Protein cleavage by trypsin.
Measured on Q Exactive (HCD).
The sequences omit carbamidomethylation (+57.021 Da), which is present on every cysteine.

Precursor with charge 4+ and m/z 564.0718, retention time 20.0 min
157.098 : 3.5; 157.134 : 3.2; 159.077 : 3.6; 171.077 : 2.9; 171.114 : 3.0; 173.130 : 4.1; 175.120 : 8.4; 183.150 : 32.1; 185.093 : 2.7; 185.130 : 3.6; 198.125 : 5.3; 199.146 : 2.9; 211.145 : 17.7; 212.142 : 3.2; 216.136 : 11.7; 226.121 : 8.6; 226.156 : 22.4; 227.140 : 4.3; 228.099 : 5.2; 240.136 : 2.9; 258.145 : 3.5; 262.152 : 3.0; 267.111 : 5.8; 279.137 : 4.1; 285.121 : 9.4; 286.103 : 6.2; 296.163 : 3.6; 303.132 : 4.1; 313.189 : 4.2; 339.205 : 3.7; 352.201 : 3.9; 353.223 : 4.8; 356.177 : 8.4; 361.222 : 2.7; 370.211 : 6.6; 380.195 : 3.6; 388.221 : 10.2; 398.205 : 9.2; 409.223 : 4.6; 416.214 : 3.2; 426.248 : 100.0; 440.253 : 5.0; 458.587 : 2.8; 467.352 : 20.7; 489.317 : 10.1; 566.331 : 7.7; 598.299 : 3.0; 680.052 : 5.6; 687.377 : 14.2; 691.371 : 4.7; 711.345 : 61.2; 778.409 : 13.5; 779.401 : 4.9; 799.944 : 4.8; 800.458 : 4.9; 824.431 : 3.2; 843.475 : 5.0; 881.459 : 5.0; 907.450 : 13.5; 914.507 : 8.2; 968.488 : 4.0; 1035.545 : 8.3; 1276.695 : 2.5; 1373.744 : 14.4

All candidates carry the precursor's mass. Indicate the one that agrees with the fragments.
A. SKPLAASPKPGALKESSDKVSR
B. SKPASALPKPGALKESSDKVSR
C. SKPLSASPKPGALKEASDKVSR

A
Matched b and y ion counts: 19 for A, 17 for B and 10 for C.

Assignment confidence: confident, 99%
Annotation:
| m/z | ion |
|---|---|
| 157.10 | b3(2+) |
| 175.12 | y1 |
| 198.13 | b2-18 |
| 216.14 | b2 |
| 226.12 | PGA internal |
| 262.15 | y2 |
| 296.16 | b3-17 |
| 313.19 | b3 |
| 339.21 | PGAL internal |
| 353.22 | PLAA internal |
| 361.22 | y3 |
| 440.25 | PLAAS internal |
| 458.59 | y13(3+) |
| 489.32 | y4 |
| 680.05 | y20(3+) |
| 687.38 | y13(2+) |
| 691.37 | y6 |
| 778.41 | y7 |
| 799.94 | y15(2+) |
| 843.48 | y16(2+) |
| 907.45 | y8 |
| 914.51 | y18(2+) |
| 1035.55 | y9 |
| 1276.70 | y12 |
| 1373.74 | y13 |